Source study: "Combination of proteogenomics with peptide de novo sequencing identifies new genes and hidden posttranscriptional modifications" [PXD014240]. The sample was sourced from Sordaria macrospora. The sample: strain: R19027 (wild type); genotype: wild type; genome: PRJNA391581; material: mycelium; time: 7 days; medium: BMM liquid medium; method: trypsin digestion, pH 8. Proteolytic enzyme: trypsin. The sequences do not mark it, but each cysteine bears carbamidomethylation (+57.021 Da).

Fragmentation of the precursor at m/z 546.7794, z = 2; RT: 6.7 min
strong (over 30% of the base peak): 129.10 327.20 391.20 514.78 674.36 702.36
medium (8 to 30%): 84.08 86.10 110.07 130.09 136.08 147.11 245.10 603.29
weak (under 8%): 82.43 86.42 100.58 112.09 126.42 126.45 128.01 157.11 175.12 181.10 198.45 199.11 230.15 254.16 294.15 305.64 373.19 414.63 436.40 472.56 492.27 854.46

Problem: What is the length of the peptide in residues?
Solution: Residues: 9.

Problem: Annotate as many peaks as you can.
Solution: 147.11 is y1 +K | 294.15 is y2 +M[+15.9949] | 391.20 is y3 +P | 254.16 is b2 +RP | 603.29 is b5 +EGY | 702.36 is b6 +V | 129.10 is y1-18 | 130.09 is y1-17 | 230.15 is y2-64 | 327.20 is y3-64 | 373.19 is y3-18 | 674.36 is a6 | 514.78 is precursor-64^2+ | 245.10 is internal PM[+15.9949] | 84.08 is Imm-K-17 | 112.09 is Imm-R-17 | 136.08 is Imm-Y

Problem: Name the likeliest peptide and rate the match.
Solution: RPEGYVPM[+15.9949]K (very strong)

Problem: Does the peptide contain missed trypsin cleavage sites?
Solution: None were missed.